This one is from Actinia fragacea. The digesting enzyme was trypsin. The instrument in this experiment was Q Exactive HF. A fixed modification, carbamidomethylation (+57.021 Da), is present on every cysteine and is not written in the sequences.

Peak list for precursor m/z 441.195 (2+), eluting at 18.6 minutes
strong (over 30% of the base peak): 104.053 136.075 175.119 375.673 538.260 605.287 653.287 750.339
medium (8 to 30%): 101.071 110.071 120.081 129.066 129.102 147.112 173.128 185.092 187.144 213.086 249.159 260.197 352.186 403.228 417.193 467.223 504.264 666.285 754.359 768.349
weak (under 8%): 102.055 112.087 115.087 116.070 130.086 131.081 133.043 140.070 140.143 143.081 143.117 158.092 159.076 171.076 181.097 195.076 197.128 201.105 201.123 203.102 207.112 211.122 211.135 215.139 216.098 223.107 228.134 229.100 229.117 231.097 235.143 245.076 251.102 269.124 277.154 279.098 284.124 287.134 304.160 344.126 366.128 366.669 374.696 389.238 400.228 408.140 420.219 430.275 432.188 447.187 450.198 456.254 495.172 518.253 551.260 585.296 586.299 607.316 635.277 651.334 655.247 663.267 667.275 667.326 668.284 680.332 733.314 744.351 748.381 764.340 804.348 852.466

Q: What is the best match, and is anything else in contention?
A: MPDAYER
Assignment confidence: 99%
Competing matches: none in contention

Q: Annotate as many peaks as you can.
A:
y6	750.339
y5	653.287
imm. M	104.053
y4	538.260
y6++	375.673
imm. Y	136.075
y1	175.119
internal PD	213.086
y3	467.223
internal PD-CO	185.092
a2	201.105
internal PDA	284.124
y2	304.160
imm. E	102.055
y6-H2O++	366.669
y2-NH3	287.134
y6-NH3	733.314
b2	229.100
y1-NH3	158.092
y5-H2O	635.277
imm. R-NH3	112.087
internal PDAY	447.187
y3-NH3	450.198
p-H2O++	432.188
b3	344.126
Probable second peptide in the scan: LYSDVER, 2+, precursor 441.22. Ions: b2 277.154, y3 403.228, y4 518.253, y5 605.287, y6 768.349